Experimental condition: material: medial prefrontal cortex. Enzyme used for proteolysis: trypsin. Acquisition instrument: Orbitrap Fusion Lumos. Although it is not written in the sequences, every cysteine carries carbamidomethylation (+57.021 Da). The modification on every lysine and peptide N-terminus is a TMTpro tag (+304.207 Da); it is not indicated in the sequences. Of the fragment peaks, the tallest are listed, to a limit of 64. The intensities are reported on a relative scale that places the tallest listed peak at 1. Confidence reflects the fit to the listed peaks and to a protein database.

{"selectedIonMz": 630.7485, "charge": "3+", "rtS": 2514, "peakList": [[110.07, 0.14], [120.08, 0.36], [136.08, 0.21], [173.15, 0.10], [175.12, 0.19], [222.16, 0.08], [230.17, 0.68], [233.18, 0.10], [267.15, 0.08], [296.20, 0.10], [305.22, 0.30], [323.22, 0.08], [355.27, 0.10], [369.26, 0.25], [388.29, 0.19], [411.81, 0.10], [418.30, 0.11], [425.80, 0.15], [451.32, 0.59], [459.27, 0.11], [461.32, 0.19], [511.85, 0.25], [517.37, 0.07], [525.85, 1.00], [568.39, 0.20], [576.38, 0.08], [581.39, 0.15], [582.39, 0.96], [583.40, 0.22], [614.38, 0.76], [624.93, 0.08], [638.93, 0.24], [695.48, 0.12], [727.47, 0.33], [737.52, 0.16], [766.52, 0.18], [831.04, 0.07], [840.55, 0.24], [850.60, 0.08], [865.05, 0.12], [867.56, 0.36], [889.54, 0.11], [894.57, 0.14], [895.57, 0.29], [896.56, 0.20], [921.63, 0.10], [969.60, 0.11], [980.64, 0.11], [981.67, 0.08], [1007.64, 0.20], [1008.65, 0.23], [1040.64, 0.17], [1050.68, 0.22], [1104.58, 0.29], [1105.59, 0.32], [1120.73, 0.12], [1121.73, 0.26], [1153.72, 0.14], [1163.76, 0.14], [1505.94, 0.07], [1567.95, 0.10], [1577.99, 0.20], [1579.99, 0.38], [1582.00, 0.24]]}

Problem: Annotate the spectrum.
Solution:
451.32,y1+ +K
614.38,y2+ +Y
727.47,y3+ +I
840.55,y4+ +L
969.60,y5+ +E
1040.64,y6+ +A
1153.72,y7+ +I
737.52,b1+ +K
369.26,b1++
850.60,b2+ +I
425.80,b2++
921.63,b3+ +A
461.32,b3++
1050.68,b4+ +E
525.85,b4++
1163.76,b5+ +L
582.39,b5++
638.93,b6++ +I
136.08,Imm-Y
305.22,tag ion

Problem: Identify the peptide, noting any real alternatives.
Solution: KIAELIYK [firm]

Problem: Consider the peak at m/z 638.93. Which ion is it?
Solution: m/z 638.93 represents b6++, namely the first 6 residues (KIAELI), charge 2+.

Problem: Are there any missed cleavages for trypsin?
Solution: Number missed: 1, directly after K1.

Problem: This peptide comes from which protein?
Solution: cGMP-dependent 3',5'-cyclic phosphodiesterase (Pde2a, Q922S4), residues 820 to 827; number of other genes with the same peptide: 1.

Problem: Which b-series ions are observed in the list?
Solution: b1, b2, b3, b4, b5 and b6.